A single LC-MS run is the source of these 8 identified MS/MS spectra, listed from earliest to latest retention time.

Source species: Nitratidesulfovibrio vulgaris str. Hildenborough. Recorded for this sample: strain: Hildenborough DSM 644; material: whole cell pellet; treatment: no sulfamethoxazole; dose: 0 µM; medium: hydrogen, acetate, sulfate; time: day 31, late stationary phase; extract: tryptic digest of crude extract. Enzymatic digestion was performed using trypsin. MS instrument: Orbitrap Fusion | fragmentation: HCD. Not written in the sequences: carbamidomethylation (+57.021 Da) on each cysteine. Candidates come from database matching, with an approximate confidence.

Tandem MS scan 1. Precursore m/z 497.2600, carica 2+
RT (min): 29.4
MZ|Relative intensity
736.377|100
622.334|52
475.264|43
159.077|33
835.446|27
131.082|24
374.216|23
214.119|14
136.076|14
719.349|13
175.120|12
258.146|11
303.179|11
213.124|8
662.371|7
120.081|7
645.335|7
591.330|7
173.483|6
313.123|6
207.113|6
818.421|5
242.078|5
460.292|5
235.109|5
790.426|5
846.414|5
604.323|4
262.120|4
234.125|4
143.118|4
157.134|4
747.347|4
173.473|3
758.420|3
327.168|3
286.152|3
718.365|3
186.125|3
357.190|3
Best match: SAVNFTAGAR [confident]
Chemical formula: C42H68N14O14 | Calculated mass: 992.5039 Da | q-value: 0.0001 | Organism: Nitratidesulfovibrio vulgaris | Neutral mass: 992.505 Da
Fragment ions:
ion	m/z
y7	736.377
y6	622.334
y5	475.264
b2	159.077
y8	835.446
a2	131.082
y4	374.216
VN internal	214.119
y7-NH3	719.349
y1	175.120
b3	258.146
y3	303.179
Imm-F	120.081
y8-NH3	818.421
y6-H2O	604.323
NF internal	262.120
NF-CO internal	234.125
y3-NH3	286.152
y7-H2O	718.365
VN-CO internal	186.125
y4-NH3	357.190

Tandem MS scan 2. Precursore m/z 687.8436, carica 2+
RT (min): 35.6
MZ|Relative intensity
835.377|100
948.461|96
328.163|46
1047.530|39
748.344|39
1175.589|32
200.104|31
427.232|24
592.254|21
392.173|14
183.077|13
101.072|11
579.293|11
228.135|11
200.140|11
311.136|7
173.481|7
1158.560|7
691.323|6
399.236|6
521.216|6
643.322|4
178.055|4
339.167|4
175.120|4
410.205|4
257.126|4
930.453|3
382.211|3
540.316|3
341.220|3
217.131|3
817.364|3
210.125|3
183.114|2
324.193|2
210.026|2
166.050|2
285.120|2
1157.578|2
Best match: AQQVISGVAEGCR [confident]
Chemical formula: C55H95N19O20S | Calculated mass: 1373.6721 Da | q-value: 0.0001 | Organism: Nitratidesulfovibrio vulgaris | Neutral mass: 1373.673 Da
Fragment ions:
ion	m/z
y8	835.377
y9	948.461
b3	328.163
y10	1047.530
y7	748.344
y11	1175.589
b2	200.104
b4	427.232
y5	592.254
y3	392.173
b2-NH3	183.077
Imm-Q	101.072
y11-H2O++	579.293
QV internal	228.135
QV-CO internal	200.140
b3-NH3	311.136
y11-NH3	1158.560
y6	691.323
a4	399.236
y4	521.216
y12-H2O++	643.322
y1	175.120
b4-NH3	410.205
QQ internal	257.126
y9-H2O	930.453
b5	540.316
QVI internal	341.220
y8-H2O	817.364
y11-H2O	1157.578

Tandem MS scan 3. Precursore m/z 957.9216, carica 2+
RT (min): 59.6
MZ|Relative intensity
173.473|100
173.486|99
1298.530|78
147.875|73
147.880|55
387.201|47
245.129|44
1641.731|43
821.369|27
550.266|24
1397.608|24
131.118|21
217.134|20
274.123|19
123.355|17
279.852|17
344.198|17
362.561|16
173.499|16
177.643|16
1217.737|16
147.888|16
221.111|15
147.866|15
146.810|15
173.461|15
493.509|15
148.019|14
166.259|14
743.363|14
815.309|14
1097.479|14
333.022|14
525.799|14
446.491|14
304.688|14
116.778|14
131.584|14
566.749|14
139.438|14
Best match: LCPFVSDEGCTVYPDR [fairly confident]
Chemical formula: C82H123N21O28S2 | Calculated mass: 1913.8288 Da | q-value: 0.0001 | Organism: Nitratidesulfovibrio vulgaris | Neutral mass: 1913.829 Da
Fragment ions:
ion	m/z
y11	1298.530
y3	387.201
y14	1641.731
y14++	821.369
y4	550.266
y12	1397.608
b2	274.123
PFV internal	344.198

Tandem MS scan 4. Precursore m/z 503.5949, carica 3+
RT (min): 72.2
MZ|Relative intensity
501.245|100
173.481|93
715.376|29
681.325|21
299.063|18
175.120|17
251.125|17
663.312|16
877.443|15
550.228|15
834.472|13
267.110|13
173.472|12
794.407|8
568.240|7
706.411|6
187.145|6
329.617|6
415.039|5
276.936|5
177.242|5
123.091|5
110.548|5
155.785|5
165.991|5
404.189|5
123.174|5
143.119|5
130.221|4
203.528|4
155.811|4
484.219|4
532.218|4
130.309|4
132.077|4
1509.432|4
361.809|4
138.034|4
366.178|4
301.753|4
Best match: EHVDSLITIPNDR [confident]
Chemical formula: C64H105N19O23 | Calculated mass: 1507.7631 Da | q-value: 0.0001 | Organism: Nitratidesulfovibrio vulgaris | Neutral mass: 1507.763 Da
Fragment ions:
ion	m/z
y4	501.245
y6	715.376
b6	681.325
y1	175.120
y4++	251.125
b6-H2O	663.312
b8-H2O	877.443
b5-H2O	550.228
b2	267.110
b7	794.407
b5	568.240
y3	404.189
y4-NH3	484.219
b3	366.178

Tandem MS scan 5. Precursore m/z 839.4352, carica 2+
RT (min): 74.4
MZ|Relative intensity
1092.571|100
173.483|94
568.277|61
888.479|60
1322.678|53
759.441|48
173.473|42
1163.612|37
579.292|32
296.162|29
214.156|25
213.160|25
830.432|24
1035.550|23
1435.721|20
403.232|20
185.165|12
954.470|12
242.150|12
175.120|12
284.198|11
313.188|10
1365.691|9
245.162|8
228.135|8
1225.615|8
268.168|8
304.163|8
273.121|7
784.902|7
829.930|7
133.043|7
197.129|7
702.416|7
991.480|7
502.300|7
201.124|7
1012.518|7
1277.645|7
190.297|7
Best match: VGAQPASLFEVPSGYR [fairly confident]
Chemical formula: C76H116N20O23 | Calculated mass: 1676.8522 Da | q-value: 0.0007 | Organism: Nitratidesulfovibrio vulgaris | Neutral mass: 1676.856 Da
Fragment ions:
ion	m/z
y12	1322.678
y5	579.292
parent-H2O++	830.432
y8	954.470
y1	175.120
b3	228.135
y11	1225.615
Likely also present: QIASNAGFEGSIVVER [z=2] - b2 242.150, y2 304.163, b3 313.188, y3 403.232, y4 502.300, y6 702.416, y7 759.441, y8 888.479, y9 1035.550, y10 1092.571, y11 1163.612, y12 1277.645, y14 1435.721

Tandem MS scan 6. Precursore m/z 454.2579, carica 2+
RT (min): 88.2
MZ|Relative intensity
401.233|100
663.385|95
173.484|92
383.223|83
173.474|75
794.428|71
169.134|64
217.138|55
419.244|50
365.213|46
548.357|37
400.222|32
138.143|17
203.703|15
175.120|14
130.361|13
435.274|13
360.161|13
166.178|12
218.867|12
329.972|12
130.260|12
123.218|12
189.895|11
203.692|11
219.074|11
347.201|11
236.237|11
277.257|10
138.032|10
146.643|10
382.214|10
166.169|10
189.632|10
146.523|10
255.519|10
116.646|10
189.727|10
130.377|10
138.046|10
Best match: IMDIFLR [confident]
Chemical formula: C42H70N10O10S | Calculated mass: 906.4997 Da | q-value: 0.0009 | Organism: Nitratidesulfovibrio vulgaris | Neutral mass: 906.501 Da
Fragment ions:
ion	m/z
y5	663.385
y6	794.428
a2	217.138
y4	548.357
y1	175.120
y3	435.274
b3	360.161

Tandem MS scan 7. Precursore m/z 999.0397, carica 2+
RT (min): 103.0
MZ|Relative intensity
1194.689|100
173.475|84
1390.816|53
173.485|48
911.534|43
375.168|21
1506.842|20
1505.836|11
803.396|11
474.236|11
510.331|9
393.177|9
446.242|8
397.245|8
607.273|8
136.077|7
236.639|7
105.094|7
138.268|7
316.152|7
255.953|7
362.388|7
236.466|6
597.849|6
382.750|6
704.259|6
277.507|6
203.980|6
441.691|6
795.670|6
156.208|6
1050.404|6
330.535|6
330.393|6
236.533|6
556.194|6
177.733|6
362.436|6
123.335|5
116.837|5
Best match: AGYTVDPVPSVPAALEAALR [fairly confident]
Chemical formula: C90H145N23O28 | Calculated mass: 1996.0629 Da | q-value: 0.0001 | Organism: Nitratidesulfovibrio vulgaris | Neutral mass: 1996.065 Da
Fragment ions:
ion	m/z
y12	1194.689
y14	1390.816
y9	911.534
b4-H2O	375.168
y15	1505.836
b8	803.396
b5-H2O	474.236
b4	393.177
b6	607.273
Imm-Y	136.077
TVD internal	316.152
y12++	597.849

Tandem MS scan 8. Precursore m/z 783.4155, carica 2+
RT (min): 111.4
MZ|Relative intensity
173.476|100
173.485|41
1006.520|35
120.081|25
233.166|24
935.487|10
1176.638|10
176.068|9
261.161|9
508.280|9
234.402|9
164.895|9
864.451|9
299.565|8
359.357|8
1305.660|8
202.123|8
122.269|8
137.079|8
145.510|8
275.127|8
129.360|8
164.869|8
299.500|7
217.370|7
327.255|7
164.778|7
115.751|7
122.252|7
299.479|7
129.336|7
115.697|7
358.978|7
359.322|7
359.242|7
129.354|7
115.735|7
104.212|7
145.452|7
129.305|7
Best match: FLEGLAAADAVVFDK [fairly confident]
Chemical formula: C73H112N16O22 | Calculated mass: 1564.8137 Da | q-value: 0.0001 | Organism: Nitratidesulfovibrio vulgaris | Neutral mass: 1564.816 Da
Fragment ions:
ion	m/z
y10	1006.520
Imm-F	120.081
a2	233.166
y9	935.487
y12	1176.638
b2	261.161
y4	508.280
y8	864.451